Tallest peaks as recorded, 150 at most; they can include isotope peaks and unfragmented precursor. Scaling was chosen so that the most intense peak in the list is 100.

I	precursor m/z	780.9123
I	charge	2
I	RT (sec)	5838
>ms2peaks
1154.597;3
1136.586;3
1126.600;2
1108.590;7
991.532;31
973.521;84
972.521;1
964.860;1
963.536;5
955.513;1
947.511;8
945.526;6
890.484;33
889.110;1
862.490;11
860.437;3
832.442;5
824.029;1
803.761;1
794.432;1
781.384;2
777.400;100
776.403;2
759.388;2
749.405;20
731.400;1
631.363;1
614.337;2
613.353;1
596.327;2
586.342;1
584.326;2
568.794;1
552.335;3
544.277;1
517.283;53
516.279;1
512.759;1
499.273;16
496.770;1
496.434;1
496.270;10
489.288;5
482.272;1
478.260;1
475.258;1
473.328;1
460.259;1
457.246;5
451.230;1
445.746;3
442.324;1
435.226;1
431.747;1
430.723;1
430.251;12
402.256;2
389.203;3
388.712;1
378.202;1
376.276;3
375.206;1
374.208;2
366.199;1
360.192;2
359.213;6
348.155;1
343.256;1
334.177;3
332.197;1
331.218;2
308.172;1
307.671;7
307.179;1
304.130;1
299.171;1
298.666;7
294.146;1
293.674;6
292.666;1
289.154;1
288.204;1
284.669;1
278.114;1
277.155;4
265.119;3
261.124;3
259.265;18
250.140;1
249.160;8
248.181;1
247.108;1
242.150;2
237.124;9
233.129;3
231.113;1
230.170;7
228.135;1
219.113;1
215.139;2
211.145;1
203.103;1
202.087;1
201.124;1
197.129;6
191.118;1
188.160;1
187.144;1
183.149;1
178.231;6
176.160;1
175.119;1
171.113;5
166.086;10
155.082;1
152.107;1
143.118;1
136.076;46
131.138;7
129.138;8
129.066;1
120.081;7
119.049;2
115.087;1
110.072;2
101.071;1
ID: [+229.1629]-EASPYLTYLGAF
Certainty: confident, 99%
Monoisotopic mass: 1559.8075 Da | Mass error: +1.7 ppm | Share of listed intensity explained: 78% | Cleavages seen: 11 of 11 | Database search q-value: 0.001 | Order not fixed by the main ion series: none
Annotation: GA-CO internal at 101.071, immonium F at 120.081, GA internal at 129.066, tag reporter at 129.138, tag reporter at 131.138, immonium Y at 136.076, LG-CO internal at 143.118, y1+ at 166.086, LG internal at 171.113, LT-CO internal at 187.144, LT-H2O internal at 197.129, LT internal at 215.139, y2-H2O+ at 219.113, intact tag at 230.170, PY-CO internal at 233.129, y2+ at 237.124, LGA internal at 242.150, TY-H2O internal at 247.108, YL-CO internal at 249.160, PY internal at 261.124, TY internal at 265.119, YL internal at 277.155, y3+ at 294.146, a1+ at 331.218, YLG internal at 334.177, SPY internal at 348.155, b1+ at 359.213, YLT-H2O internal at 360.192, PYL internal at 374.208, YLT internal at 378.202, a2+ at 402.256, b2+ at 430.251, TYLG internal at 435.226, PYLT internal at 475.258, a3+ at 489.288, b3-H2O+ at 499.273, b3+ at 517.283, a4+ at 586.342, b4-H2O+ at 596.327, b4+ at 614.337, a5+ at 749.405, b5-H2O+ at 759.388, b5+ at 777.400, a6+ at 862.490, b6+ at 890.484, a7+ at 963.536, b7-H2O+ at 973.521, b7+ at 991.532, a8+ at 1126.600, b8-H2O+ at 1136.586, b8+ at 1154.597

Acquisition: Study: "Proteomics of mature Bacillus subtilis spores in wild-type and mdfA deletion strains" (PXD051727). Sample organism: Bacillus subtilis PY79. Experimental condition: strain: PY79; material: mature spores; extract: high pH reversed-phase peptide fraction; fraction: 4. The digestion used trypsin. Run on Orbitrap Fusion.